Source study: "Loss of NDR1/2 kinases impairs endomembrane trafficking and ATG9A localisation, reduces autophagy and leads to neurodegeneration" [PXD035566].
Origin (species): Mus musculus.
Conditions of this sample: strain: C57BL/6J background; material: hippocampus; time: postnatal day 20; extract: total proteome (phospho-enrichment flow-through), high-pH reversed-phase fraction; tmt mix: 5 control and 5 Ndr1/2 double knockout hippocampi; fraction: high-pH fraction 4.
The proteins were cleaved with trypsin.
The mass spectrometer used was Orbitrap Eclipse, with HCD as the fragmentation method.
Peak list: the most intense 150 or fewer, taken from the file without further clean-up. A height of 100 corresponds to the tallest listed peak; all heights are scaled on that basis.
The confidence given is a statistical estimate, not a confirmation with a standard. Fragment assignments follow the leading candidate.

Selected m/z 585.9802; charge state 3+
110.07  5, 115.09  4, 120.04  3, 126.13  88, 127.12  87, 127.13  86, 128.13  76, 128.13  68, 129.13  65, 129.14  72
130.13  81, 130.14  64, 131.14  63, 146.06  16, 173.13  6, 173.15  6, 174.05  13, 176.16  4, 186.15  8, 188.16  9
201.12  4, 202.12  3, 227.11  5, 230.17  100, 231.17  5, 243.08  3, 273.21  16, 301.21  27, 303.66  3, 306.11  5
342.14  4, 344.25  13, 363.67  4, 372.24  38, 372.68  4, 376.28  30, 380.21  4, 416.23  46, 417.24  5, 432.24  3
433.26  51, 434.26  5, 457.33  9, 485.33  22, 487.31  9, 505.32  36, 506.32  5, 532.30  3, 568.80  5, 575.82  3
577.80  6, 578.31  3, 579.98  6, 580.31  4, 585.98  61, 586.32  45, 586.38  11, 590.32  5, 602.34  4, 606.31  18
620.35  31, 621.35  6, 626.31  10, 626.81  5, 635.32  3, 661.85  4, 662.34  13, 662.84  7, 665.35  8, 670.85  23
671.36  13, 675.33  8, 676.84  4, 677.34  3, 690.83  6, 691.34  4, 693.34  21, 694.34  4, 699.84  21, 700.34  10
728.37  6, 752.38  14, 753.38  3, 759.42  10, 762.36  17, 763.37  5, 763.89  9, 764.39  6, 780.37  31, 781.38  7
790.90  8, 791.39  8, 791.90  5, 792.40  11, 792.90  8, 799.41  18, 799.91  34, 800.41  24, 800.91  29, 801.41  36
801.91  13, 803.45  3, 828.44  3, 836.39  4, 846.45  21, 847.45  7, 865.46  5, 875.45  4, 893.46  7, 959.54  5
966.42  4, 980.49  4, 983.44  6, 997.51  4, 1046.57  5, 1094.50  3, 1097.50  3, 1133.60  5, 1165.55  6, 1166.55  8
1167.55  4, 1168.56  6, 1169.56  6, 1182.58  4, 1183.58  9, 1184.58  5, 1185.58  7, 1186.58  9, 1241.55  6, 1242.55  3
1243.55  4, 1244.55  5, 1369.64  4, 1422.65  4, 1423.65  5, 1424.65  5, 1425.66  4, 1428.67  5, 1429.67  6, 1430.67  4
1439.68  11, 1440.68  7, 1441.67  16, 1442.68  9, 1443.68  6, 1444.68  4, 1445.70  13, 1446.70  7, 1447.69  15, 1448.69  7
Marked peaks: 376.28 -> y(1)+; 505.32 -> y(2)+; 620.35 -> y(3)+; 432.24 -> y(5)++; 532.30 -> y(7)++; 575.82 -> y(8)++; 670.85 -> y(9)++; 728.37 -> y(10)++; 301.21 -> b(1)+; 416.23 -> b(2)+; 606.31 -> b(3)+; 693.34 -> b(4)+; 780.37 -> b(5)+; 893.46 -> b(6)+; 980.49 -> b(7)+; 568.80 -> b(8)++; 626.31 -> b(9)++; 690.83 -> b(10)++; 487.31 -> y(2)-H2O+; 602.34 -> y(3)-H2O+; 759.42 -> y(4)-NH3+; 380.21 -> y(4)-NH3++; 846.45 -> y(5)-NH3+; 959.54 -> y(6)-NH3+; 1046.57 -> y(7)-NH3+; 1133.60 -> y(8)-NH3+; 661.85 -> y(9)-H2O++; 662.34 -> y(9)-NH3++; 675.33 -> b(4)-H2O+; 762.36 -> b(5)-H2O+; 875.45 -> b(6)-H2O+; 273.21 -> a(1)+; 665.35 -> a(4)+; 752.38 -> a(5)+; 865.46 -> a(6)+; 579.98 -> precursor-H2O+++; 585.98 -> precursor+++; 230.17 -> tag ion; 126.13 -> tag reporter; 127.12 -> tag reporter; 127.13 -> tag reporter; 128.13 -> tag reporter; 128.13 -> tag reporter; 129.13 -> tag reporter; 129.14 -> tag reporter; 130.13 -> tag reporter; 130.14 -> tag reporter; 131.14 -> tag reporter; 231.17 -> tag ion isotope; 417.24 -> b(2)+ isotope; 506.32 -> y(2)+ isotope; 580.31 -> precursor-H2O+++ isotope; 586.32 -> precursor+++ isotope; 621.35 -> y(3)+ isotope; 626.81 -> b(9)++ isotope; 662.84 -> y(9)-NH3++ isotope; 671.36 -> y(9)++ isotope; 691.34 -> b(10)++ isotope; 694.34 -> b(4)+ isotope; 753.38 -> a(5)+ isotope; 763.37 -> b(5)-H2O+ isotope; 781.38 -> b(5)+ isotope; 847.45 -> y(5)-NH3+ isotope
Best match: (+229.16)-ADW(+3.99)SSLSRDEK(+229.16), 90%
Modified residues: a TMT 6/10/11-plex tag on the N-terminus, oxidation to kynurenine on W3 and a TMT 6/10/11-plex tag on K11
Calculated mass: 1754.9205 Da
Precursor mass error: -1.0 ppm
Explained intensity: 66%
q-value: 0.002
Taxon: Mus musculus
Order not fixed by the main ion series: none